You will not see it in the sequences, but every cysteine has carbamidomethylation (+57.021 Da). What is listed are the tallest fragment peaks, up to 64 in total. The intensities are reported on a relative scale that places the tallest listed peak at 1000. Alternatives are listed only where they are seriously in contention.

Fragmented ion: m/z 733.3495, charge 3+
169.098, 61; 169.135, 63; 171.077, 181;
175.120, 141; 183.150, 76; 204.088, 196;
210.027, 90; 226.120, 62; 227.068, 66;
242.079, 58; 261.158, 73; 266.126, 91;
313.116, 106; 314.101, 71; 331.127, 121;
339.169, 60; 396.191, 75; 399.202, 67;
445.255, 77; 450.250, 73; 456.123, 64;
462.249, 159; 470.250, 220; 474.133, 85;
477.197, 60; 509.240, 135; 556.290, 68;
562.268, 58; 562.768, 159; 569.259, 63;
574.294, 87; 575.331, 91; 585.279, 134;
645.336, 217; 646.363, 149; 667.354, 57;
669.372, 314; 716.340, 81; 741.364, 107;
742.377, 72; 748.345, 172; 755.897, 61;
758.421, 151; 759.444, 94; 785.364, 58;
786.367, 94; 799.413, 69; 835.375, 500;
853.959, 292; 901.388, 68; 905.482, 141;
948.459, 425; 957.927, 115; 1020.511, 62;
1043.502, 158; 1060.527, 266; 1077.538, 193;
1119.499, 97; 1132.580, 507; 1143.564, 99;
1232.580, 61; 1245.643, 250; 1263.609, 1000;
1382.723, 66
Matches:
#1 EN[Deamidated]SCPVGAHIAILSYN[Deamidated]SHAR [very likely, 95%]
Modifications: deamidation on N2 and deamidation on N16
Calculated monoisotopic mass: 2197.0222 Da
Share of listed intensity explained: 37%
Source protein: Collagen alpha-6(VI) chain (COL6A6, A6NMZ7)
Protein's organism: Homo sapiens
Measured neutral mass: 2197.027 Da
Explained peaks:
y1 175.120
y4 470.250
y5 585.279
y6 748.345
y7 835.375
y8 948.459
y10 1132.580
y12 1382.723
y14^2 755.897
y16^2 853.959
b9^2 477.197
b11^2 569.259
b2-H2O 227.068
b3-H2O 314.101
b4-H2O 474.133
b11-H2O 1119.499
b12-H2O 1232.580
internal GAH 266.126
internal PVGAH 462.249
internal PVGAHI 575.331

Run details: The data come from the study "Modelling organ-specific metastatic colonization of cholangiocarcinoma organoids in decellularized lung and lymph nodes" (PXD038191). The sample is from Homo sapiens. The proteins underwent trypsin digestion. Acquisition details: instrument Orbitrap Fusion Lumos, fragmentation HCD.